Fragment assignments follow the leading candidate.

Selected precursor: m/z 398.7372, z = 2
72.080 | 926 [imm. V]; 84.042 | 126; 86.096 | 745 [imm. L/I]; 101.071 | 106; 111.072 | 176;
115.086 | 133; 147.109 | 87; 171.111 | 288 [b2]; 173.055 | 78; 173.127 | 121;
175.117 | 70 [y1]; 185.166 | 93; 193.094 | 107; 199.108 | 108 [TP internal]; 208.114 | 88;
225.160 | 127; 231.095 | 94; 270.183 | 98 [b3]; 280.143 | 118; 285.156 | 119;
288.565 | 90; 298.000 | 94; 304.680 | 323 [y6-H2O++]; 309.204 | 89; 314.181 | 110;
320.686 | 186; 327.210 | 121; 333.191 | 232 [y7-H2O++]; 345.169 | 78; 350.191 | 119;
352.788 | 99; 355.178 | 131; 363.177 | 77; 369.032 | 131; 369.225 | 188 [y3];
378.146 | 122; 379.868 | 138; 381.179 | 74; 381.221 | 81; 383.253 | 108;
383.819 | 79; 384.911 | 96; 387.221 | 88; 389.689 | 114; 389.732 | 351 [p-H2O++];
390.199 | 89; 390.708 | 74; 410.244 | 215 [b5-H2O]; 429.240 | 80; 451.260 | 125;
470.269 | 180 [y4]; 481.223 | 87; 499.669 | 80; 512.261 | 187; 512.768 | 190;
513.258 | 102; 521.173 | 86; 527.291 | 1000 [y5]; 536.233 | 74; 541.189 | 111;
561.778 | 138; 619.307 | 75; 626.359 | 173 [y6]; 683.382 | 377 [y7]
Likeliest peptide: LGVGTPPR
Match probability: 99%
Runners-up: nothing close
Calculated mass: 795.4603 Da | Intensity explained: 50% | Bond coverage: 6 of 7 | Source protein: Aspartic proteinase nepenthesin-1 (L484_017553, W9R017) | Location: 153-160 | Observed mass: 795.460 Da | Order not fixed by the main ion series: none

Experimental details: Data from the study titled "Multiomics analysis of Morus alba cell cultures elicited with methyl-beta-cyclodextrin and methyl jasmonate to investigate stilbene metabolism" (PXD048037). The sample was sourced from Morus alba. Conditions of this sample: material: suspension culture cells; extract: total protein, phenol extraction, tryptic digest. Proteolysis: trypsin. How were the spectra acquired? On 6550 iFunnel Q-TOF LC/MS, using CID.